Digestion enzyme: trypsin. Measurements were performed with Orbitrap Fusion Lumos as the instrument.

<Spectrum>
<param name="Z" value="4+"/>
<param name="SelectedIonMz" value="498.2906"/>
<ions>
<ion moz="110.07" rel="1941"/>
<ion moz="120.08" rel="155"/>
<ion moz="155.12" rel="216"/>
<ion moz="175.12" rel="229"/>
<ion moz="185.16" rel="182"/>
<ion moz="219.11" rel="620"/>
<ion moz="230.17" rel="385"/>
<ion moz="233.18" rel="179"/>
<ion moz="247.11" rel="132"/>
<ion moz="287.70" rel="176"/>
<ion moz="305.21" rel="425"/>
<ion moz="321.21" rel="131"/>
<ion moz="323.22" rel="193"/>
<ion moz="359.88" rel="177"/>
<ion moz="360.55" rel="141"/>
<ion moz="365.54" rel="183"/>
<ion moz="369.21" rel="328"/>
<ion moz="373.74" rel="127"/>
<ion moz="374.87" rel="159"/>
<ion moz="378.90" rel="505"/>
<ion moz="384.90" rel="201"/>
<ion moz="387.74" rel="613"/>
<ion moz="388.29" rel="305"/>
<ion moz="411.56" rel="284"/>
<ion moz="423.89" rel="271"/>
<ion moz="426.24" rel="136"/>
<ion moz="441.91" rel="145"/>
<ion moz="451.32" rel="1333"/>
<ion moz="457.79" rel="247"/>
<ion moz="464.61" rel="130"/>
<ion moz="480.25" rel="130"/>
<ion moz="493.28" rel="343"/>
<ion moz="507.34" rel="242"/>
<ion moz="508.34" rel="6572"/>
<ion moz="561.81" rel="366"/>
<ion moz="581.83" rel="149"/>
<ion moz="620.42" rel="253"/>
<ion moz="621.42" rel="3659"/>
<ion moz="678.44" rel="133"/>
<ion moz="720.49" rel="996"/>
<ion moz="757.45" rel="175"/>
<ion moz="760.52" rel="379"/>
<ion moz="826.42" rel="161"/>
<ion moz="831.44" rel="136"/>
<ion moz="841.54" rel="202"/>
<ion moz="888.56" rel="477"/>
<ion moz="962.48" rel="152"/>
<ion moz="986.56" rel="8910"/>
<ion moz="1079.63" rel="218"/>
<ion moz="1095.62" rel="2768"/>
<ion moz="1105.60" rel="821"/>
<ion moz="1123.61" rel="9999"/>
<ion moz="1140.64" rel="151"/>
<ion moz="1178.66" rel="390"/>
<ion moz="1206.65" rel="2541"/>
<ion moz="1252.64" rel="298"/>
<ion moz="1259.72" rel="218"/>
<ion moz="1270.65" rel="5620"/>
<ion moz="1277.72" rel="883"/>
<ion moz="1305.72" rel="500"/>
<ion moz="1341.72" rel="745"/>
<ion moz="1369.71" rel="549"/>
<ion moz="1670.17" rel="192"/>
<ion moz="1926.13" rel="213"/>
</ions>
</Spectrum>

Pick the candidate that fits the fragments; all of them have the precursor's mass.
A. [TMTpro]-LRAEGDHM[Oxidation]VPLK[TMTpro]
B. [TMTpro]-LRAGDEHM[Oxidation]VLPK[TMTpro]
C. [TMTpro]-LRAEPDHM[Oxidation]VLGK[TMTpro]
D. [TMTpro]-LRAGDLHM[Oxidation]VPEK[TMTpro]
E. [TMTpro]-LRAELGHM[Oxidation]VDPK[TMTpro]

Candidate C.

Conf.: near certain, 99%
Ion assignments:
mz,ion
110.07,imm(H)
219.11,int. M[Oxidation]V-CO
247.11,int. M[Oxidation]V
287.70,b2^2
305.21,whole tag
323.22,b3^2
387.74,b4^2
451.32,y1
508.34,y2
621.42,y3
720.49,y4
757.45,b4-NH3
986.56,b6
1095.62,a7
1105.60,b7-H2O
1123.61,b7
1206.65,b8-CH4SO
1252.64,b8-H2O
1270.65,b8
1305.72,b9-CH4SO
1341.72,a9
1369.71,b9